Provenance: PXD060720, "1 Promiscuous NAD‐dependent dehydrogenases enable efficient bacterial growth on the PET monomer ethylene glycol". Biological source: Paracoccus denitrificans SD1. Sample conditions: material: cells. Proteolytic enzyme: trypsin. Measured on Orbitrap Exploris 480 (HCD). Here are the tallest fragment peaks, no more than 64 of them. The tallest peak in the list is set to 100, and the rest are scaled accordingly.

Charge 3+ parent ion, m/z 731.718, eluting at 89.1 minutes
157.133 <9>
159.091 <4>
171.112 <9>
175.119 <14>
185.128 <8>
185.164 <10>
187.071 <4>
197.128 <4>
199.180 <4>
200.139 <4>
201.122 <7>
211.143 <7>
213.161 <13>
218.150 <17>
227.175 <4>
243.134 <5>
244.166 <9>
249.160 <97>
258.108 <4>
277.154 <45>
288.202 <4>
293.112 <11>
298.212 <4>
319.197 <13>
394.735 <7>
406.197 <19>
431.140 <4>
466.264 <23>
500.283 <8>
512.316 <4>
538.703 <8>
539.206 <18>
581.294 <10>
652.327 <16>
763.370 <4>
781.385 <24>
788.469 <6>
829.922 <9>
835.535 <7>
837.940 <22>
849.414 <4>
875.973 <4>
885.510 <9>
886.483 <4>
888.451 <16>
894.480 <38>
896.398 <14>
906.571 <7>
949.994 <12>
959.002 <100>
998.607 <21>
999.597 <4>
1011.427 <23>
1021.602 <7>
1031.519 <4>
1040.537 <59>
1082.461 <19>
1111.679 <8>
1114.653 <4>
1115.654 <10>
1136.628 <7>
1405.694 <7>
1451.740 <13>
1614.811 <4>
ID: IYELLRPLIADDEADFTAK
ID confidence: 0.99
Mods: none
Calculated monoisotopic mass: 2192.1365 Da
Organism: Paracoccus denitrificans
Precursor neutral mass: 2192.132 Da
Ions assigned:
959.00,y17++
249.16,a2
1040.54,y18++
277.15,b2
894.48,y16++
1011.43,y9
466.26,y4
837.94,y15++
998.61,b8
406.20,b3
1082.46,y10
218.15,y2
652.33,y6
896.40,y8
319.20,y3
949.99,y17-H2O++
293.11,internal-YE
581.29,y5
885.51,b7
157.13,internal-IA-CO
1111.68,b9
185.13,internal-IA
1405.69,y13
394.74,b6++
201.12,y2-NH3
211.14,internal-PL
788.47,b6
243.13,internal-EL
227.18,internal-LL
199.18,internal-LL-CO
200.14,y2-H2O
298.21,internal-LIA
187.07,internal-AD
431.14,internal-ADDE
763.37,y7-H2O
512.32,internal-ELLR
1031.52,y18-H2O++